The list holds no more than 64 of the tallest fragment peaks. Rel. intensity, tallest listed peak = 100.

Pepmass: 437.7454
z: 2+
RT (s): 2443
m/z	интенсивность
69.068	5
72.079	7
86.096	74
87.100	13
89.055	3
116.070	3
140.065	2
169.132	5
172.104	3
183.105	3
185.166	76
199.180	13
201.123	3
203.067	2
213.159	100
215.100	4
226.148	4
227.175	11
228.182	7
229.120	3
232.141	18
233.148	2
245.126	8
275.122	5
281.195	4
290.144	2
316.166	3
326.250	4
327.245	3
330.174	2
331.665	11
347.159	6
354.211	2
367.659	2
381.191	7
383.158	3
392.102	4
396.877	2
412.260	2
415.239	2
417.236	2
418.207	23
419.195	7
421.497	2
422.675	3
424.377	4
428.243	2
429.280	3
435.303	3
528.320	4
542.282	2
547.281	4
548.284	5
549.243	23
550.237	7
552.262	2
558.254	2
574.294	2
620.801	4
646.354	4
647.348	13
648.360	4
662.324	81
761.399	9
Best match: IVLMADGR
Estimated confidence: very strong, 99%
Modifications: none | Chemical formula: C37H67N11O11S | Calculated mass: 873.4742 Da | Mass error: +2.3 ppm | Explained intensity: 70% | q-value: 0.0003 | Species: Haloferax mediterranei
Peaks accounted for:
m/z 72.08: immonium V
m/z 86.10: immonium L/I
m/z 87.10: immonium L/I M+1
m/z 185.17: a2
m/z 213.16: b2
m/z 232.14: y2
m/z 275.12: y5++
m/z 316.17: LMA internal
m/z 326.25: b3
m/z 331.67: y6++
m/z 415.24: VLMA internal
m/z 418.21: y4
m/z 528.32: b5
m/z 549.24: y5
m/z 662.32: y6
m/z 761.40: y7

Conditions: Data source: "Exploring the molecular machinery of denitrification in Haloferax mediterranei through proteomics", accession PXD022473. In terms of species, the sample is from Haloferax mediterranei ATCC 33500. Sample conditions: strain: R-4 (ATCC 33500); material: membrane fraction (detergent micelles); genotype: wild type; treatment: anaerobic with 50 mM nitrate (denitrifying); time: 6 days anaerobic incubation; medium: 20% salt water with 0.5% yeast extract; extract: Triton X-100 solubilised membrane proteins; method: reversed-phase peptide LC, positive ESI QTOF, Auto MS/MS. Digested with trypsin. Fragmentation = CID.